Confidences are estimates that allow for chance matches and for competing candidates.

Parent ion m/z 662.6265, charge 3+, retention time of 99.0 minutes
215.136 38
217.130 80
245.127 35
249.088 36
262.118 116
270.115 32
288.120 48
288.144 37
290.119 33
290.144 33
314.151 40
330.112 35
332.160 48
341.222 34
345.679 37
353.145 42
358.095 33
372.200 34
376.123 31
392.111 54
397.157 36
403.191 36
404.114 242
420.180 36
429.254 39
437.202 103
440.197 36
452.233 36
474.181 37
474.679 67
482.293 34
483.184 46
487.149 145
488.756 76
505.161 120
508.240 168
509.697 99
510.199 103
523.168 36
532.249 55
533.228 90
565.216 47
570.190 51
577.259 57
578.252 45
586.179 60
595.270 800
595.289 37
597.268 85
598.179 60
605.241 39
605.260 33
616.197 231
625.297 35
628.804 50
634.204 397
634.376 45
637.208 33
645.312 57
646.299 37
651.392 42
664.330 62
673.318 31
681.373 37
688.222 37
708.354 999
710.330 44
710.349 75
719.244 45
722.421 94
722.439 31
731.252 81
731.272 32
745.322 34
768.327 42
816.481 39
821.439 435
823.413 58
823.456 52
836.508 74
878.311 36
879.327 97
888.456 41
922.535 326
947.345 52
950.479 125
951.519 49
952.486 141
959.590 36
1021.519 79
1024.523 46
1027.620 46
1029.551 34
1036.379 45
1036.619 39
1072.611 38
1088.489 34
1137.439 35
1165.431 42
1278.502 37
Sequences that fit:
#1 [Formyl]-MEDTEPFSAELLSAMMR | high
Modified residues: formylation on the N-terminus
Chemical formula: C83H132N20O30S3
Calculated monoisotopic mass: 1984.8580 Da
Precursor mass error: -0.2 ppm
Share of listed intensity explained: 54%
Bonds covered: 12 of 16
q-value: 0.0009
Organism: Homo sapiens
Fragment matches: internal-PF at 245.127 | internal-SAE at 288.120 | internal-SAM at 290.119 | internal-PFS-H2O at 314.151 | internal-PFS at 332.160 | y6-H2O++ at 345.679 | a3 at 376.123 | b3 at 404.114 | y3-NH3 at 420.180 | y3 at 437.202 | b4-H2O at 487.149 | b4 at 505.161 | y4 at 508.240 | y5-H2O at 577.259 | y5-NH3 at 578.252 | y5 at 595.270 | b5-H2O at 616.197 | b5 at 634.204 | y6 at 708.354 | b6 at 731.252 | y7 at 821.439 | b7 at 878.311 | b8-H2O at 947.345 | y8 at 950.479 | y9 at 1021.519 | b9 at 1036.379 | a10 at 1137.439 | b10 at 1165.431 | b11 at 1278.502

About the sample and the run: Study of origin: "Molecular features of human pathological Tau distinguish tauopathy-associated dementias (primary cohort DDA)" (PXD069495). The sample was taken from Homo sapiens. Sample conditions: material: cerebral cortex; clinical group: chronic traumatic encephalopathy; extract: sarkosyl-insoluble fraction. Protease: trypsin. The spectra were recorded on timsTOF Pro.